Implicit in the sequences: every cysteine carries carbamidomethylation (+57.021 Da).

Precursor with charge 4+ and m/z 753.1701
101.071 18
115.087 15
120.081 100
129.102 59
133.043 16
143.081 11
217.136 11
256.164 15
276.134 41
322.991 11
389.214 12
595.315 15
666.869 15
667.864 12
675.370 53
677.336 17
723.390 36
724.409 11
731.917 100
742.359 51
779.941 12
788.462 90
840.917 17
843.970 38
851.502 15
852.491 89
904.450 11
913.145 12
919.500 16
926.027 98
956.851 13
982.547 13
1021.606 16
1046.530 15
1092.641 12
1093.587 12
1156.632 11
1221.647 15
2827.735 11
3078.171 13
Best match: AAISNKITSCIFQLLQEAGIKTAFTRK, probability 0.90
Modifications: only the fixed ones
Formula: C134H225N37O39S
Theoretical neutral mass: 3008.6481 Da
Precursor error: +1.1 ppm
Share of listed intensity explained: 75%
Backbone bonds with an ion: 12 of 26
Protein match: Bifunctional phosphoribosylaminoimidazole carboxylase/phosphoribosylaminoimidazole succinocarboxamide synthetase (PAICS, P22234)
Organism: Homo sapiens
Precursor neutral mass: 3008.651 Da
Annotation: 731.917 = y13++, 120.081 = Imm-F, 926.027 = y16++, 788.462 = y14++, 852.491 = y15++, 129.102 = y1-H2O, 675.370 = y12++, 276.134 = FQ internal, 843.970 = y15-NH3++, 101.071 = Imm-Q, 1021.606 = y9, 133.043 = Imm-C(cam), 1221.647 = b23-NH3++, 115.087 = a2, 256.164 = b3, 851.502 = y7, 666.869 = y12-NH3++, 1046.530 = b10, 779.941 = y14-NH3++, 1092.641 = y10, 389.214 = IFQ internal, 143.081 = b2, 1156.632 = y20++

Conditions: Taxonomy: Homo sapiens. Sample conditions: material: ejaculated spermatozoa. The peptides come from proteins digested with trypsin. Fragment ions were generated by HCD.